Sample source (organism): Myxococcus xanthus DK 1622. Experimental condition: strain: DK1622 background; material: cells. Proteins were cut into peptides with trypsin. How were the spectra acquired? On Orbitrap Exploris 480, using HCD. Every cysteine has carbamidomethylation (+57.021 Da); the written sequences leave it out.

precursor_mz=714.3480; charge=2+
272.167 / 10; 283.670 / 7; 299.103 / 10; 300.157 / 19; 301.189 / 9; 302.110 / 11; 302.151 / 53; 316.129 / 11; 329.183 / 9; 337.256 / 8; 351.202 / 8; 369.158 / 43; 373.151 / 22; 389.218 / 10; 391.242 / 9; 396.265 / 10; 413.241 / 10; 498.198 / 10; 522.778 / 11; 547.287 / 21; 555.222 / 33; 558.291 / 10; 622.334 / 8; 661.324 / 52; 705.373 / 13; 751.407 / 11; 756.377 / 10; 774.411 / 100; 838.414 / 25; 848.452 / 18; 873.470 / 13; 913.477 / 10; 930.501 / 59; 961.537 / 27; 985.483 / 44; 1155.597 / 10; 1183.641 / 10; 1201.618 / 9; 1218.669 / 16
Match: [Gln->pyro-Glu]-QAWEGVLNSAVDR - 0.99
Molecular formula: C62H94N18O21; Monoisotopic mass: 1426.6841 Da; Precursor error: -1.9 ppm; Explained intensity: 49%; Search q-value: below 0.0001; From protein: Uncharacterized protein (MXAN_2455, Q1D9J7); Position in protein: 26-38; Order not shown by the fragments: Q1-W3, S9-A10, V11-R13
Fragment assignments:
ion	m/z
internal WE	316.129
b3	369.158
internal WEG	373.151
y3	389.218
b4	498.198
y5	547.287
b5	555.222
y6	661.324
y7	774.411
y8	873.470
y9-17	913.477
y9	930.501